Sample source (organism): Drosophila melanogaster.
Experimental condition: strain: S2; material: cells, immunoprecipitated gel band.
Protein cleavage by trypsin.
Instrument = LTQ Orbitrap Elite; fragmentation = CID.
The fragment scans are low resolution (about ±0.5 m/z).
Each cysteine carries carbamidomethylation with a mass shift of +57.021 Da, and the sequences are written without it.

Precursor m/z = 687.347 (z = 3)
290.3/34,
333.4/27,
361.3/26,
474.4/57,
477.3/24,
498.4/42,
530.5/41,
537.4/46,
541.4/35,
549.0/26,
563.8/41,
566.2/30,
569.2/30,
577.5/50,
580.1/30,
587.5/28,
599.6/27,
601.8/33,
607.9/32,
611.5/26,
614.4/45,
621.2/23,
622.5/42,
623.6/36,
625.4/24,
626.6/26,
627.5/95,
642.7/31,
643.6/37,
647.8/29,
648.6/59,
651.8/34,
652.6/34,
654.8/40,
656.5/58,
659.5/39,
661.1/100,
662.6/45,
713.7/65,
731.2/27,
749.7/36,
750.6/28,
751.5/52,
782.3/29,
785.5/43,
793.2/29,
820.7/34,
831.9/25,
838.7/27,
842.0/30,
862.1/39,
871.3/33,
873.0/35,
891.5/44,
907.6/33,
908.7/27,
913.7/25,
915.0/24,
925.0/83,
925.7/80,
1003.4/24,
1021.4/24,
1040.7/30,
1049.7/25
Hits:
1. GAGQGAGQAQTLISASTSLEGR [90%]
Formula: C83H142N28O33; Bond coverage: 9 of 21; Protein: Period circadian protein (per, P07663)
Fragment annotation: y3 (361.3); y4 (474.4); y6 (662.6); y7 (749.7); y8 (820.7); y9 (907.6); b8 (627.5); b12 (1040.7); b13++ (577.5); b14++ (621.2); b15++ (656.5); b20++ (915.0); b15-H2O++ (647.8)